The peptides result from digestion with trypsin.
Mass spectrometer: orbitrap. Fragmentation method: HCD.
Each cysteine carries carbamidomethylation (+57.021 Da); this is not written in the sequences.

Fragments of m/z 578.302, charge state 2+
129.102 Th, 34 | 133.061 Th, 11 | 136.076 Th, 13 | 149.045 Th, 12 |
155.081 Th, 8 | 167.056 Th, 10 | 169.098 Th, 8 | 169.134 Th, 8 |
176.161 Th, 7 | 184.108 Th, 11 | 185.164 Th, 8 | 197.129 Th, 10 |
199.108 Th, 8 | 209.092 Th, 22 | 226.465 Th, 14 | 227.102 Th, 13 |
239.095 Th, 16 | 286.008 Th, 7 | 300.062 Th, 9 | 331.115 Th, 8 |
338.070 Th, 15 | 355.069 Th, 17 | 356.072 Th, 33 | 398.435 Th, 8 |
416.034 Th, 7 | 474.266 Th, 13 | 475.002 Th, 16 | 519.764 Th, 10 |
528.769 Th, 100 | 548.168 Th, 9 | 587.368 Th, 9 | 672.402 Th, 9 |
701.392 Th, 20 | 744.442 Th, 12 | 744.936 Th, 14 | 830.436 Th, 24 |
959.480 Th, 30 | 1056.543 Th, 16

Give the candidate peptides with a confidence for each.
VPEENLLGER
Estimated confidence: firm, 99%

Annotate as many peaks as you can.
474.266 y4, 701.392 y6, 830.436 y7, 959.480 y8, 528.769 y9++, 197.129 b2, 519.764 y9-H2O++, 169.134 a2

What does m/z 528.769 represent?
The annotation at m/z 528.769 is y9++, which stands for the last 9 residues (PEENLLGER), charge 2+.

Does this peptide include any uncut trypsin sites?
The peptide contains none.